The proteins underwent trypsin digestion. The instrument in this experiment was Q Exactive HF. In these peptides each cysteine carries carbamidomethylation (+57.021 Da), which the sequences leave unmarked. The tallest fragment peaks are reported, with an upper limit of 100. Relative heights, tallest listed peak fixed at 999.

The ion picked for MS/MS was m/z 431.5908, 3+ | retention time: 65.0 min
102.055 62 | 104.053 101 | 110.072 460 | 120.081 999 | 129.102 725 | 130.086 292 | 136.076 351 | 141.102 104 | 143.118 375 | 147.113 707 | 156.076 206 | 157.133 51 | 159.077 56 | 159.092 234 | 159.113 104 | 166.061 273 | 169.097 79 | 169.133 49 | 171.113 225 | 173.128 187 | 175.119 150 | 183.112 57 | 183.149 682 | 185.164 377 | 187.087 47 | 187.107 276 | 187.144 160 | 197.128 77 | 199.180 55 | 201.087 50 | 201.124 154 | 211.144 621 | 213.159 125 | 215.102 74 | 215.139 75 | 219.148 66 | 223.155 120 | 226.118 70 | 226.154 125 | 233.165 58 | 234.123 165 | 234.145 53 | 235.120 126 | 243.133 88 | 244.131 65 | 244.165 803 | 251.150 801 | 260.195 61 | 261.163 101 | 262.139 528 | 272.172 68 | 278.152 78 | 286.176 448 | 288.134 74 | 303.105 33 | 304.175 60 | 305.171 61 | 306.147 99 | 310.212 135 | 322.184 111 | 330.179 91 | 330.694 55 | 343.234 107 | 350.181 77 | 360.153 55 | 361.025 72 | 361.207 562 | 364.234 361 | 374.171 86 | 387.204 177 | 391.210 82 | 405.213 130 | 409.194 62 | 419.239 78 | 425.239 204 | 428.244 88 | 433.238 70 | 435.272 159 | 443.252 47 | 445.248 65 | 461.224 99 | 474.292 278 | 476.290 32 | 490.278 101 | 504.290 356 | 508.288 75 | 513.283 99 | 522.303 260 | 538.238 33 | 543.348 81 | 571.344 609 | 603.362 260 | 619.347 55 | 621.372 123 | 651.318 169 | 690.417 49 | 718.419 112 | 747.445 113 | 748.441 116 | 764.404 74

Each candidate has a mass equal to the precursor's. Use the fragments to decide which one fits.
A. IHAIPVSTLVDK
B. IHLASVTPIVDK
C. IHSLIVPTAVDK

B
Looking at matched b and y ions, we get 8 for A, 11 for B and 4 for C.

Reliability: 0.99
Marked peaks:
y_1: 147.113
y_2: 262.139
y_3: 361.207
y_4: 474.292
y_5: 571.344
y_5^2: 286.176
b_2: 251.150
b_3: 364.234
b_4: 435.272
b_5: 522.303
b_6: 621.372
y_1-H2O: 129.102
y_1-NH3: 130.086
y_2-H2O: 244.131
b_5-H2O: 504.290
b_6-H2O: 603.362
a_2: 223.155
int(PIV): 310.212
int(PIVD): 425.239
imm H: 110.072